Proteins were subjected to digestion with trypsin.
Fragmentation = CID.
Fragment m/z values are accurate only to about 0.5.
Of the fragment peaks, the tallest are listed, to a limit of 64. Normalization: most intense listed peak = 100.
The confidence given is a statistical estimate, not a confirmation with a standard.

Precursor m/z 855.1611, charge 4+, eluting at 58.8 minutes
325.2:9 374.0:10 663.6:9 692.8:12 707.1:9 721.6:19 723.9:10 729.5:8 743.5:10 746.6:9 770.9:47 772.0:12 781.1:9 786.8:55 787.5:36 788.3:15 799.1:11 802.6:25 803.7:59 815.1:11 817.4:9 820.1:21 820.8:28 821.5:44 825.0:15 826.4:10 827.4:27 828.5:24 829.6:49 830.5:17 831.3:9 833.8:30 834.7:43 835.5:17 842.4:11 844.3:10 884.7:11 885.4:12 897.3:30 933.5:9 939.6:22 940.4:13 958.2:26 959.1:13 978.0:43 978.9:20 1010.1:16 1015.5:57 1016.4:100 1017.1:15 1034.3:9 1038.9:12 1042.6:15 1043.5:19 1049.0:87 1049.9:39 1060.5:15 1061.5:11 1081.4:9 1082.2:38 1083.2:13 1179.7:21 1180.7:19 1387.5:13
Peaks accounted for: b27+++ (1016.4) | y28+++ or b28+++ (1049.0) | y27+++ (1015.5) | y21+++ (786.8) | y14++ (770.9) | y26+++ (978.0) | y24+++ (897.3) | y15++ (827.4) | y17++ (958.2) | b16++ or y25+++ (939.6) | y21++ (1179.7) | y19+++ (721.6) | b9-NH3 (1043.5) | b9 (1060.5) | y16++ (884.7) | b9 13C (1061.5) | b3 (374.0) | y19++ (1081.4)
Sequences that fit:
- NC[Carbamidomethyl]VLDQTKTPVSC[Carbamidomethyl]FNIQMC[Carbamidomethyl]VGATGHNIPQK (0.99)
Modifications: carbamidomethylation on C2, carbamidomethylation on C13 and carbamidomethylation on C19 | Theoretical neutral mass: 3416.6098 Da | Mass error: +1.6 ppm | Intensity explained: 42% | Bond coverage: 10 of 29 | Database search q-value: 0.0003 | Observed mass: 3416.615 Da | Order not shown by the fragments: N1-V3, D5-Q6, T7-T9, P10-V11, S12-C13, Q17-I27, P28-K30